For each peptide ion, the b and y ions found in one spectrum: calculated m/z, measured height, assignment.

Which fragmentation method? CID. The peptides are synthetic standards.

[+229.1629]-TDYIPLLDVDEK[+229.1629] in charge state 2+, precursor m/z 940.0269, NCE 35
331.218	20	b(1)
376.276	70	y(1)
446.245	330	b(2)
505.318	310	y(2)
609.308	390	b(3)
620.345	50	y(3)
719.414	250	y(4)
722.392	579	b(4)
819.445	20	b(5)
834.441	100	y(5)
932.529	30	b(6)
947.525	30	y(6)
1045.613	80	b(7)
1060.609	20	y(7)
1157.661	999	y(8)
1160.640	230	b(8)
1259.708	40	b(9)
1270.746	100	y(9)
1374.735	240	b(10)
1433.809	240	y(10)
1503.778	50	b(11)
1548.836	40	y(11)

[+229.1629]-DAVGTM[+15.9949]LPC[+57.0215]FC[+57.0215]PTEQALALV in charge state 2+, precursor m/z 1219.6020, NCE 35
416.234	37	b(2)
515.303	171	b(3)
572.324	24	b(4)
614.387	12	y(6)
673.372	49	b(5)
820.407	207	b(6)
933.491	999	b(7)
941.530	98	y(9)
1030.544	24	b(8)
1101.561	158	y(10)
1190.575	61	b(9)
1337.643	390	b(10)
1497.674	353	b(11)
1505.713	378	y(13)
1618.797	49	y(14)
1695.774	24	b(13)
1824.817	61	b(14)
1923.901	49	y(17)
1952.875	12	b(15)

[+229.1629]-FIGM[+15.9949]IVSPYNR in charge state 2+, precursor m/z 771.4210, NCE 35
289.162	34	y(2)
377.239	999	b(1)
490.323	827	b(2)
547.344	379	b(3)
549.278	792	y(4)
583.305	69	y(10) 2+
636.310	827	y(5)
694.380	344	b(4)
735.378	620	y(6)
807.464	310	b(5)
848.462	241	y(7)
906.532	655	b(6)
993.564	896	b(7)
995.498	172	y(8)
1052.519	482	y(9)
1165.603	482	y(10)
1253.680	69	b(9)
1367.723	276	b(10)

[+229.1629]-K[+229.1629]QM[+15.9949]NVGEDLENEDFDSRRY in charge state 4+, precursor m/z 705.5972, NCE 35
291.161	624	y(4) 2+
422.209	500	y(6) 2+
479.723	250	y(7) 2+
601.265	624	y(9) 2+
615.275	125	y(15) 3+
688.866	250	b(8) 2+
722.329	999	y(11) 2+
745.408	125	b(9) 2+
809.929	375	b(10) 2+
866.951	500	b(11) 2+
872.874	250	y(14) 2+
931.472	125	b(12) 2+
979.430	125	y(16) 2+
988.985	500	b(13) 2+
1120.033	250	b(15) 2+

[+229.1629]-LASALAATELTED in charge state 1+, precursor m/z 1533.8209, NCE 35
501.323	150	b(3)
572.361	340	b(4)
685.445	659	b(5)
756.482	859	b(6)
827.519	829	b(7)
928.567	460	b(8)
1057.609	859	b(9)
1170.693	999	b(10)
1271.741	490	b(11)
1400.783	460	b(12)